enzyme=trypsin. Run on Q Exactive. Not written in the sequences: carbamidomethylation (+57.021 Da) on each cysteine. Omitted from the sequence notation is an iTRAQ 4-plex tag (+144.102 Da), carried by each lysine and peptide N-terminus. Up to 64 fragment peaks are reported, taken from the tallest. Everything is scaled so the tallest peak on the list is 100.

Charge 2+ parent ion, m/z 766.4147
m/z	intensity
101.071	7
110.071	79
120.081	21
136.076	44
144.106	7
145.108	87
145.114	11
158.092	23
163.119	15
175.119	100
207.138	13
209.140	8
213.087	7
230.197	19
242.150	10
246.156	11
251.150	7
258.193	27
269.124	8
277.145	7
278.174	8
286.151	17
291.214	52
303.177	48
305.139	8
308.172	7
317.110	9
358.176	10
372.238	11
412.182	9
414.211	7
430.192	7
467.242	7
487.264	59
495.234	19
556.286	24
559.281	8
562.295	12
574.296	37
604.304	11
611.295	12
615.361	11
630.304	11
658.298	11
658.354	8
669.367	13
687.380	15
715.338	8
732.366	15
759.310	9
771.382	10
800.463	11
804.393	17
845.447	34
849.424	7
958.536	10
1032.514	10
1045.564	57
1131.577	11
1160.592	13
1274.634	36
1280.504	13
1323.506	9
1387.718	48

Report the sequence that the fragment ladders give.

In neutral form, the 2+ precursor at m/z 766.4147 has a mass of 1530.815 Da.

Reading the y ions from the C-terminus, with water plus a proton (19.018) as the start:
y1 175.119: +156.101 = R
y2 303.177: +128.058 = Q
y(n) 604.304: +301.127 = residues left unassigned
y(n) 732.366: +128.062 = Q
y(n) 845.447: +113.081 = L/I
y(n) 958.536: +113.089 = L/I
y(n) 1045.564: +87.028 = S
y(n) 1160.592: +115.028 = D
y(n) 1274.634: +114.042 = N
Intact peptide (MH+) less the final y ion: 257.19 = L/I with the terminal +144.10

Stepping through the b ions from the N-terminus, beginning from a proton (1.007):
b1 258.193: +257.186 = L/I with the terminal +144.10
b2 372.238: +114.045 = N
b3 487.264: +115.026 = D
b4 574.296: +87.032 = S
b5 687.380: +113.084 = L/I
b6 800.463: +113.083 = L/I

So far the sequence reads LNDSLLQ<gap 301.127>QR, with masses in place of the unread parts. I and L are not distinguished.

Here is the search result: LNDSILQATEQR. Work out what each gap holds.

ATE weighs 301.127, for the gap of 301.127.
Whole peptide: calculated 1530.812 Da, measured 1530.815.

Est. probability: 99%
Identified fragments:
175.119	y1
303.177	y2
604.304	y5
732.366	y6
845.447	y7
958.536	y8
1045.564	y9
1160.592	y10
1274.634	y11
258.193	b1
372.238	b2
487.264	b3
574.296	b4
687.380	b5
800.463	b6
158.092	y1-NH3
286.151	y2-NH3
414.211	y3-H2O
715.338	y6-NH3
358.176	y6-NH3++
556.286	b4-H2O
669.367	b5-H2O
230.197	a1
242.150	internal LQ
317.110	internal NDS
430.192	internal NDSI
101.071	imm. Q
145.108	tag ion